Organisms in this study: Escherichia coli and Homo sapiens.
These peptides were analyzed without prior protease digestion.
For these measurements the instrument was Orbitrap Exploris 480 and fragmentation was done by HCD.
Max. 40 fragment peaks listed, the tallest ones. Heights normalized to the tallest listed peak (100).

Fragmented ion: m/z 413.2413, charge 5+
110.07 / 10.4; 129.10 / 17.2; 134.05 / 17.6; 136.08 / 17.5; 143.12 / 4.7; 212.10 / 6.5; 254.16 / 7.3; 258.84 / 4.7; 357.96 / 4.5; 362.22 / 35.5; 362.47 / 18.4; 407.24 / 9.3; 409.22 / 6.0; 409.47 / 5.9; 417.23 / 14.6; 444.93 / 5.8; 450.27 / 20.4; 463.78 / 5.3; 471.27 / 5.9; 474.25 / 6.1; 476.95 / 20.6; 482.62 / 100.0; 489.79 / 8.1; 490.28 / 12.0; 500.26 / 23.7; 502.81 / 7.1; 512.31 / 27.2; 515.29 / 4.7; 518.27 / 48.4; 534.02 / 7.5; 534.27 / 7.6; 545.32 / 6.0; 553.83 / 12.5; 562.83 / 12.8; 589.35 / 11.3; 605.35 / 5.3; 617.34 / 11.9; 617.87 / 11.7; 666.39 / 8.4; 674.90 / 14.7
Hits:
1. RPYTVPNKKGTRLGRYR - very high, 99%
Modified residues: none
Precursor mass error: -0.3 ppm
Intensity explained: 65%
Bond coverage: 8 of 16
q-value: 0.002
Source protein: Proteasome subunit beta type-7 (PSMB7, Q99436)
Position in protein: 230-246
Organism: Homo sapiens
Residues the ladder does not order: R1-P2, G10-R17
Assigned peaks:
y12 3+: 482.62
b4: 518.27
b9 3+: 362.22
b4-H2O: 500.26
y11 3+: 450.27
imm. Y: 136.08
y11 2+: 674.90
b3: 417.23
y9 2+: 553.83
a4: 490.28
b5: 617.34
y10 2+: 617.87
a5: 589.35
y11-NH3 2+: 666.39
y8 2+: 489.79
y4-NH3: 534.27
b2: 254.16
int PN: 212.10
y9-NH3 2+: 545.32